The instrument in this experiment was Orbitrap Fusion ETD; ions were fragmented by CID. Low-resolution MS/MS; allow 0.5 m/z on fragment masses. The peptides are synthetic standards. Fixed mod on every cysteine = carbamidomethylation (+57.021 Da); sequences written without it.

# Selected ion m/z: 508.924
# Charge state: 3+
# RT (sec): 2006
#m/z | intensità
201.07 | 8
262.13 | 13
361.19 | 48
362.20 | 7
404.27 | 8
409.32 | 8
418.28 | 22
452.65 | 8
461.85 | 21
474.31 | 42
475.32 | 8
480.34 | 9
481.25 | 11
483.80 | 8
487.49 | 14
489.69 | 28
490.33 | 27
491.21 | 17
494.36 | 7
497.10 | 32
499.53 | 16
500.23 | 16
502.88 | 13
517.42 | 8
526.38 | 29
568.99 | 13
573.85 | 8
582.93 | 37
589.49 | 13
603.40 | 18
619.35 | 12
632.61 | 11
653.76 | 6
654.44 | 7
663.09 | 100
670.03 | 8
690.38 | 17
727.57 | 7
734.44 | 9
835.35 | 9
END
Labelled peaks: 201.07 = b2 | 262.13 = y2 | 361.19 = y3 | 362.20 = y3 M+1 | 409.32 = b7-H2O^2+ | 418.28 = b7^2+ | 452.65 = b8-H2O^2+ | 461.85 = b8^2+ | 474.31 = y4 | 475.32 = y4 M+1 | 517.42 = b9-H2O^2+ | 526.38 = b9^2+ | 573.85 = b10-H2O^2+ | 582.93 = b10^2+ | 589.49 = y10^2+ | 603.40 = y5 | 632.61 = b11^2+ | 653.76 = y11-H2O^2+ | 663.09 = y11^2+ | 690.38 = y6 | 727.57 = y12^2+ | 835.35 = b7
Interpretation: AEM[Oxidation]RPSFSELVSR
Chance of being right: 99%
Mods: oxidation on M3
Formula: C64H105N19O22S
Calculated monoisotopic mass: 1523.7402 Da
Share of listed intensity explained: 64%
Measured neutral mass: 1523.750 Da